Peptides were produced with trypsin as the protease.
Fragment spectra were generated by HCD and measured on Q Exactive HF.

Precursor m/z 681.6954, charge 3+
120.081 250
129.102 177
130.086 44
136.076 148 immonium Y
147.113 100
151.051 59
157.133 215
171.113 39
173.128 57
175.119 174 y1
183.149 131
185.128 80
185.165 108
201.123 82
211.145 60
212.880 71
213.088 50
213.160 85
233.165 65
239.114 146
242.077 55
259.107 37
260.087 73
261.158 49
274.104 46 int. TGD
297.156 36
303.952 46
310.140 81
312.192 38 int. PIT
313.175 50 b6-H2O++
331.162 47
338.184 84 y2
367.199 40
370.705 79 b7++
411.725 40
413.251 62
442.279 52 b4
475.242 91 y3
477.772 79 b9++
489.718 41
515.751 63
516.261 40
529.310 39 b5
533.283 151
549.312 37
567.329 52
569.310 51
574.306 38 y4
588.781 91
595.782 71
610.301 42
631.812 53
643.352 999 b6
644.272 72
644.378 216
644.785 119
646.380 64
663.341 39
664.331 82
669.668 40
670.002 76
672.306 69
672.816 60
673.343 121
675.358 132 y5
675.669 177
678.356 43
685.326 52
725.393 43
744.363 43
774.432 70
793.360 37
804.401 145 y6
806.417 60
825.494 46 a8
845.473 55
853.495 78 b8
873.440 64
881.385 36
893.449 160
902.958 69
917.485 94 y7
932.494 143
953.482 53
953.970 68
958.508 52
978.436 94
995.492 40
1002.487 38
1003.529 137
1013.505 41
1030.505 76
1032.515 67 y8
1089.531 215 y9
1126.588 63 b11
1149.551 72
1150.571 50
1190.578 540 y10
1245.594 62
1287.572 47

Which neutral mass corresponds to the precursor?
It comes to 2042.064 Da, via (m/z − 1.00728) × 3.

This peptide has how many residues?
18 residues in total.

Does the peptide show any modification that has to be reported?
None to report.

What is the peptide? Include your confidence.
RATISNPITGDLETVHYR
Match confidence: 0.99
Apparently also in the isolation window: HTGFLEISQHSQEFINR/3 at m/z 681.68, with b2 = 239.114; y4 = 549.312; y5 = 678.356; y6 = 806.417; y7 = 893.449; b9 = 1013.505; y8 = 1030.505; b10 = 1150.571; y10 = 1245.594